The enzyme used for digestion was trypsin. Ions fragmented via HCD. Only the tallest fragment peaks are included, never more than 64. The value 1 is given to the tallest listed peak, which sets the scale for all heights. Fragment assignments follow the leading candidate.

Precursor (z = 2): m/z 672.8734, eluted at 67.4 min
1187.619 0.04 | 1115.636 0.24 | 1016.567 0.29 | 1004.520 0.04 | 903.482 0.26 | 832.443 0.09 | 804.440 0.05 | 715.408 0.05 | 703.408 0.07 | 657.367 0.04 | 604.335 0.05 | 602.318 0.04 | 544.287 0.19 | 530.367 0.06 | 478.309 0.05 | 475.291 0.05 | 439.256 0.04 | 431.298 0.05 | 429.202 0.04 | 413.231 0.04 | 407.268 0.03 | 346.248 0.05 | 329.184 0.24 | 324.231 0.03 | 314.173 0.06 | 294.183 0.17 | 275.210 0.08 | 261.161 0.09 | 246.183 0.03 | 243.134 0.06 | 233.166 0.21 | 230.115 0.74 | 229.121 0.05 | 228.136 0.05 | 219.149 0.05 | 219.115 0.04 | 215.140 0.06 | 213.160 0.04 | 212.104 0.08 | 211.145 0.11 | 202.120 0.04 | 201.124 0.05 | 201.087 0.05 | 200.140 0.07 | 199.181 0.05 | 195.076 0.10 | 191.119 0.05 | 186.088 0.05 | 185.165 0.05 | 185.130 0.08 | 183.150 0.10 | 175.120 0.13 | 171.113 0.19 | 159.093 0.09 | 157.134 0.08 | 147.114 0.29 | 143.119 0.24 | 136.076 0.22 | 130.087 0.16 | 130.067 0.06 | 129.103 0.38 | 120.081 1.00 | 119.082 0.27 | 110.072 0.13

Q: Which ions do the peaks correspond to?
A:
147.114 → y(1) +K
275.210 → y(2) +K
346.248 → y(3) +A
475.291 → y(4) +E
604.335 → y(5) +E
703.408 → y(6) +V
832.443 → y(7) +E
903.482 → y(8) +A
1016.567 → y(9) +L
1115.636 → y(10) +V
230.115 → b(2) +TQ
329.184 → b(3) +V
129.103 → y(1)-H2O
130.087 → y(1)-NH3
212.104 → b(2)-H2O
202.120 → a(2)
314.173 → internal LAE
429.202 → internal AEVE

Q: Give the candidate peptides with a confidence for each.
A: TQVLAEVEEAKK
Conf.: 99%

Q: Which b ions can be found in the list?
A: b2 and b3.

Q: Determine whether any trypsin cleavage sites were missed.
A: No cut occurred after K11, so the count is 1.

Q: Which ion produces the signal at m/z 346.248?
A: mz=346.248; ion=y(3); description=the last 3 residues (AKK), charge 1+

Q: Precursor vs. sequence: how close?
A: That is an error of +1.9 ppm, since the calculated m/z is 672.8721.